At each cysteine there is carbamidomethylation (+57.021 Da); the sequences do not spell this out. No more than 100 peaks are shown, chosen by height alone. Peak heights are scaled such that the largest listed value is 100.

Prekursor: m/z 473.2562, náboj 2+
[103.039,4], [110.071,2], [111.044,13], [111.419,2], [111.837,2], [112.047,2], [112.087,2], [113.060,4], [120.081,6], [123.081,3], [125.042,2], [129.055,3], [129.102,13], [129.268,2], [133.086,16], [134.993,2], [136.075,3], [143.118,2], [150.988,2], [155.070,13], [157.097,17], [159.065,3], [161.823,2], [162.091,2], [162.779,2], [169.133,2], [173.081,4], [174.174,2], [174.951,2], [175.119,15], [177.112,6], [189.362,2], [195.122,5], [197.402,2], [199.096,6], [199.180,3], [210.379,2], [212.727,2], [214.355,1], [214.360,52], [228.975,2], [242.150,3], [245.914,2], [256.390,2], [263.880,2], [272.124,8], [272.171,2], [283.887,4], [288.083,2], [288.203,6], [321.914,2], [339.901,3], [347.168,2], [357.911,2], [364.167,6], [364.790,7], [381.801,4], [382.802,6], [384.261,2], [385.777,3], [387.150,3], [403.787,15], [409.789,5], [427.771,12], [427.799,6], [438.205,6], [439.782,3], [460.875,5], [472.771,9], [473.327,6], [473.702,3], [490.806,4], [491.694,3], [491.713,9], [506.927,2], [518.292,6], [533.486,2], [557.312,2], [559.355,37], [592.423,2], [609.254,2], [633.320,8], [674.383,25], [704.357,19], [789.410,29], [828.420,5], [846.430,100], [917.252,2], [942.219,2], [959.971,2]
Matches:
#1 VGDDGTLIR (confidence 90%)
Elemental formula: C39H68N12O15
Calculated mass: 944.4927 Da
Explained intensity: 42%
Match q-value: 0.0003
Protein match: Cation or drug efflux system protein (slr0369, Q55584)
Position in protein: 263-271
Neutral mass: 944.498 Da
Annotated peaks:
mz,ion
112.087,immonium R-NH3
129.102,a2
157.097,b2
175.119,y1
272.124,b3
288.083,GDD internal
288.203,y2
384.261,y3-NH3
387.150,b4
559.355,y5
674.383,y6
789.410,y7
828.420,y8-H2O
846.430,y8

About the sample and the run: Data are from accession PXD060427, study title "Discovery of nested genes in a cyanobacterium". The material is from Synechocystis sp. PCC 6803. High-density culture, rhamnose induction 24 h, bead lysis, DDM solubilisation, anti-FLAG M2 co-IP, FLAG peptide elution; Lys-C/trypsin digestion, StageTip cleanup; EASY-nLC 1200 C18 36 min gradient, Q Exactive HF DDA top7 HCD. Sample details: strain: PCC 6803; material: cells; genotype: wild type with plasmid pVZ322S expressing Slr1079-3xFLAG; treatment: bait: Slr1079-3xFLAG; time: 24 h after rhamnose induction; medium: CD medium (high-density cultivation); extract: anti-FLAG co-immunoprecipitation eluate. The proteins had been digested by trypsin. Spectrometer: Q Exactive HF. Where isotope peaks gave a fragment's charge, it was converted to its singly charged m/z.